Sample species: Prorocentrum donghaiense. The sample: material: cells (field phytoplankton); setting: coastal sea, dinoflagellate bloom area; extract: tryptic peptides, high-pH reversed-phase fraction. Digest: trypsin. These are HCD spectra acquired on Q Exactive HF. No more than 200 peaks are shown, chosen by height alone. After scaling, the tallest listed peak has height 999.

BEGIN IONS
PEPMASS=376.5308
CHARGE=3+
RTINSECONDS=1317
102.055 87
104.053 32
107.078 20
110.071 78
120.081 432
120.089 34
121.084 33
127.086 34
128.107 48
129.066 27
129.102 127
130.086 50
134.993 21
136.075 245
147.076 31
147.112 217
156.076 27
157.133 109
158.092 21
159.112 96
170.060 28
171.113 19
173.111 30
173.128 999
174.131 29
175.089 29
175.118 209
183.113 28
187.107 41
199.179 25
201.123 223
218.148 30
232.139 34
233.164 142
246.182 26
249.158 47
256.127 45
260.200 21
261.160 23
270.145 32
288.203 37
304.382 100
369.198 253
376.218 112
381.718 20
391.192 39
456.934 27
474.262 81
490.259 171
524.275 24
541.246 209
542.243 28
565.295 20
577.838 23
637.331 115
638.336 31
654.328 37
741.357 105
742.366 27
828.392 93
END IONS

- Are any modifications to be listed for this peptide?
  No modifications to list.

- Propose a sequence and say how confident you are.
  SLVSSLGDHGR 99%

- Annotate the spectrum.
  y1 +R at 175.118, y2 +G at 232.139, y3 +H at 369.198, y5 +GD at 541.246, y6 +L at 654.328, y7 +S at 741.357, y8 +S at 828.392, b2 +SL at 201.123, y1-NH3 at 158.092, b2-H2O at 183.113, a2 at 173.128, int(VS-CO) at 159.112, int(LG) at 171.113, int(VS) at 187.107, H immonium at 110.071, a2 M+1 at 174.131, y7 M+1 at 742.366

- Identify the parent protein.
  PA domain-containing protein (PCOR1329_LOCUS59625, A0ABN9VN85, Prorocentrum cordatum), residues 32 to 42.

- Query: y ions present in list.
  y1, y2, y3, y5, y6, y7 and y8.